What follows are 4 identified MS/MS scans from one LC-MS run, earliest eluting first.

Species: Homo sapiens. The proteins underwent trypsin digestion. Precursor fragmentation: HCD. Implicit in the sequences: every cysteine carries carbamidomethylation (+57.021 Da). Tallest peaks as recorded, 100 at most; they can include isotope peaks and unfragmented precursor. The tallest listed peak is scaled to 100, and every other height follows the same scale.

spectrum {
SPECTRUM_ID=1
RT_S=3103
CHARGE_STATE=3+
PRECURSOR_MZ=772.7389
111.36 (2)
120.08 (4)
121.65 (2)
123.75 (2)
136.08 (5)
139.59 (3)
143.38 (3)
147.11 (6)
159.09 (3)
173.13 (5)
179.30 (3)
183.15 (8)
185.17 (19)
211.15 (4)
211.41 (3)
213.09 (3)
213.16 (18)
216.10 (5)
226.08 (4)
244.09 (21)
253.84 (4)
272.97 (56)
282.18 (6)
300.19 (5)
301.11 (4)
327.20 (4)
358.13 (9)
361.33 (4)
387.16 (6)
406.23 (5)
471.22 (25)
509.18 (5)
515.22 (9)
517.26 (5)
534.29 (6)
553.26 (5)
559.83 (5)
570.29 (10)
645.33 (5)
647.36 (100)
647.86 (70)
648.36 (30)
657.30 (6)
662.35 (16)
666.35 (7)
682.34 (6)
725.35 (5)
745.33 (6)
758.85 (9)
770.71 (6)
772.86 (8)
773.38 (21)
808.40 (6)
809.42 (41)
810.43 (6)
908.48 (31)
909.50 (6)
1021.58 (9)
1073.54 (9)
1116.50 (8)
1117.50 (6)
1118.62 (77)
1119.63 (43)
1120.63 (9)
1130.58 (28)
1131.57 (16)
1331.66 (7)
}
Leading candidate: NENLVITGNNQPIVFQQGTTK picked at isotope +1
Estimated confidence: 0.90
Molecular formula: C100H163N29O34
Observed mass: 2315.195 Da (M+1 peak)
Annotation: 147.11 y1, 406.23 y4, 534.29 y5, 662.35 y6, 809.42 y7, 908.48 y8, 1021.58 y9, 1118.62 y10, 559.83 y10++, 244.09 b2, 358.13 b3, 471.22 b4, 570.29 b5, 517.26 y5-NH3, 645.33 y6-NH3, 808.40 y15-NH3++, 226.08 b2-H2O, 553.26 b5-NH3, 666.35 b6-NH3, 216.10 a2, 183.15 int. PI-CO, 185.17 int. LV-CO, 211.15 int. PI, 213.16 int. LV, 327.20 int. NLV, 120.08 imm F, 1119.63 y10 iso1, 1120.63 y10 iso2

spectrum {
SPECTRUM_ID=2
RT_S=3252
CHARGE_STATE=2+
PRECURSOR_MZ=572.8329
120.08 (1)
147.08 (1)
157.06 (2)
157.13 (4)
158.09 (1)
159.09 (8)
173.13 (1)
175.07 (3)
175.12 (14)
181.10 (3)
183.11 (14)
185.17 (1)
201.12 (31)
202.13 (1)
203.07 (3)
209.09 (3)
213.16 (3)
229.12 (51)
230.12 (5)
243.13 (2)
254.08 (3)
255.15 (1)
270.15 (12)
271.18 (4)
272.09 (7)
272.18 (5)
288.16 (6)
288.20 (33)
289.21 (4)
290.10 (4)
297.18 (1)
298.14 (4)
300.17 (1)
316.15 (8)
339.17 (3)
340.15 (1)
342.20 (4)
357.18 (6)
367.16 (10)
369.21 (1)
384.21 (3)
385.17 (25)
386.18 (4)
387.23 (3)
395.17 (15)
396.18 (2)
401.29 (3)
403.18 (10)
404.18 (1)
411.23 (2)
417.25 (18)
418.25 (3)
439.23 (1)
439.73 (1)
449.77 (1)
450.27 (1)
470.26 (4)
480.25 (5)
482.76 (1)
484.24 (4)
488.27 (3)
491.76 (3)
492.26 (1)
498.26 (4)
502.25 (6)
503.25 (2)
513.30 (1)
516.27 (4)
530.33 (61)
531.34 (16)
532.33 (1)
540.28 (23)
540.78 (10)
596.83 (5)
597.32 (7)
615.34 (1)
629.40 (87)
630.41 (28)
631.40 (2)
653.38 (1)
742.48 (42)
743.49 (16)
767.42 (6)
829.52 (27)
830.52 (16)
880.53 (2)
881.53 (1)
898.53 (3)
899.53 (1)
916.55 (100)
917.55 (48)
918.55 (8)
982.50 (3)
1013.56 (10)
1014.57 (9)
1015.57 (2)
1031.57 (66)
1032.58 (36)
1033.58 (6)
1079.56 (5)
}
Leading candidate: IN[+0.9840]SSLVLEIR
Estimated confidence: 0.99
Molecular formula: C50H89N13O17
Observed mass: 1143.651 Da
Annotation: 175.12 y1, 288.20 y2, 417.25 y3, 530.33 y4, 629.40 y5, 742.48 y6, 829.52 y7, 916.55 y8, 1031.57 y9, 229.12 b2, 316.15 b3, 403.18 b4, 516.27 b5, 615.34 b6, 158.09 y1-NH3, 271.18 y2-NH3, 513.30 y4-NH3, 898.53 y8-H2O, 449.77 y8-H2O++, 1013.56 y9-H2O, 298.14 b3-H2O, 385.17 b4-H2O, 498.26 b5-H2O, 597.32 b6-H2O, 201.12 a2, 288.16 a3, 488.27 a5, 147.08 int. SS-CO, 157.06 int. SS-H2O, 175.07 int. SS, 185.17 int. LV-CO, 203.07 int. N[+0.9840]S, 213.16 int. LV, 243.13 int. LE, 272.09 int. N[+0.9840]SS-H2O, 290.10 int. N[+0.9840]SS, 342.20 int. VLE, 387.23 int. SSLV, 202.13 a2 iso1, 230.12 b2 iso1, 289.21 y2 iso1, 386.18 b4-H2O iso1, 404.18 b4 iso1, 418.25 y3 iso1, 450.27 y8-H2O++ iso1, 531.34 y4 iso1, 532.33 y4 iso2, 630.41 y5 iso1, 743.49 y6 iso1, 830.52 y7 iso1, 899.53 y8-H2O iso1, 917.55 y8 iso1, 918.55 y8 iso2, 1014.57 y9-H2O iso1, 1015.57 y9-H2O iso2, 1032.58 y9 iso1, 1033.58 y9 iso2

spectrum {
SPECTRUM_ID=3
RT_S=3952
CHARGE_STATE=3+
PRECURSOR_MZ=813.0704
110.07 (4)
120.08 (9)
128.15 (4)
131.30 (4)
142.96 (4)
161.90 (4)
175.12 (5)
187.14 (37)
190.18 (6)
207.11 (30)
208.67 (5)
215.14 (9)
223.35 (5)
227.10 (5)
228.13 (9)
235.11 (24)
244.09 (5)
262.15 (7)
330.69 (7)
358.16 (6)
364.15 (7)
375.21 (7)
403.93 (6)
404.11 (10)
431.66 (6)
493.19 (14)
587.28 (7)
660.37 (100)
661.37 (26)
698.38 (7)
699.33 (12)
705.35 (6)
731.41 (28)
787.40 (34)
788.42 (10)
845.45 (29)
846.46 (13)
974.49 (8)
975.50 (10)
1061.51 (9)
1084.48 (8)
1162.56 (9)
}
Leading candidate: SFEEVINLVDQTSENAPTTVSR picked at isotope +1
Estimated confidence: 0.90
Molecular formula: C103H166N28O40
Observed mass: 2436.189 Da (M+1 peak)
Annotation: 175.12 y1, 262.15 y2, 660.37 y6, 330.69 y6++, 731.41 y7, 845.45 y8, 974.49 y9, 1061.51 y10, 1162.56 y11, 235.11 b2, 364.15 b3, 493.19 b4, 705.35 b6, 207.11 a2, 228.13 int. IN, 244.09 int. DQ, 120.08 imm F, 661.37 y6 iso1, 846.46 y8 iso1, 975.50 y9 iso1

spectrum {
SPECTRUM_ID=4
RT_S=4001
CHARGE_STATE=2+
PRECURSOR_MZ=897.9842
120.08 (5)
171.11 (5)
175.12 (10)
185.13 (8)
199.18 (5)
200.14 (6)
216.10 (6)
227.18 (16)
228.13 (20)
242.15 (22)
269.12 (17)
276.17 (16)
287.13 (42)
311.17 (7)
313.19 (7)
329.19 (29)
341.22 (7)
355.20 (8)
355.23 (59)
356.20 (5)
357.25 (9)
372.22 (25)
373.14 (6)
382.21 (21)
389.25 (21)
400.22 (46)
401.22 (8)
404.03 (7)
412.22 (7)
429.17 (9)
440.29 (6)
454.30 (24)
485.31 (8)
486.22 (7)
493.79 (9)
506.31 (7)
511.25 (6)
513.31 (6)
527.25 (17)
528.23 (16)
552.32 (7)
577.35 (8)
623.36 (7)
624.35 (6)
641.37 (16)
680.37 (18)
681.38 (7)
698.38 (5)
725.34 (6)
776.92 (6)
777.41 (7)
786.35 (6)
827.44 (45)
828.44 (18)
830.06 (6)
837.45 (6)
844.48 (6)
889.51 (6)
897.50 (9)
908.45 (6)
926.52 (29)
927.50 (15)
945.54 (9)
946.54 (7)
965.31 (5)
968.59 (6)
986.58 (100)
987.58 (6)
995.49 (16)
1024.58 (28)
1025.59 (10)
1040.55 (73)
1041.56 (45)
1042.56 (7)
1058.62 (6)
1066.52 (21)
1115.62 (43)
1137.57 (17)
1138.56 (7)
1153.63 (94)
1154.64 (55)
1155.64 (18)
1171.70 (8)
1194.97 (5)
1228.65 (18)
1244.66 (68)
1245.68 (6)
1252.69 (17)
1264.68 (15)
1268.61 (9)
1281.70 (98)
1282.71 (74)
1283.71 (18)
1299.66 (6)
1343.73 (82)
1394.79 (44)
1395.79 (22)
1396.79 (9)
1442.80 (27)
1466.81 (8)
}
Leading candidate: IGGTAIQLNVFQYLTR picked at isotope +1
Estimated confidence: 0.90
Molecular formula: C82H132N22O23
Observed mass: 1793.954 Da (M+1 peak)
Annotation: 175.12 y1, 276.17 y2, 389.25 y3, 552.32 y4, 680.37 y5, 827.44 y6, 926.52 y7, 1040.55 y8, 1153.63 y9, 1281.70 y10, 1394.79 y11, 171.11 b2, 228.13 b3, 400.22 b5, 513.31 b6, 641.37 b7, 372.22 y3-NH3, 1264.68 y10-NH3, 311.17 b4-H2O, 382.21 b5-H2O, 623.36 b7-H2O, 200.14 a3, 485.31 a6, 897.50 prec++, 216.10 int. GGT, 287.13 int. GGTA, 313.19 int. AIQ, 355.23 int. IQL, 356.20 int. QLN, 120.08 imm F, 401.22 b5 iso1, 681.38 y5 iso1, 828.44 y6 iso1, 1041.56 y8 iso1, 1042.56 y8 iso2, 1154.64 y9 iso1, 1155.64 y9 iso2, 1282.71 y10 iso1, 1283.71 y10 iso2, 1395.79 y11 iso1, 1396.79 y11 iso2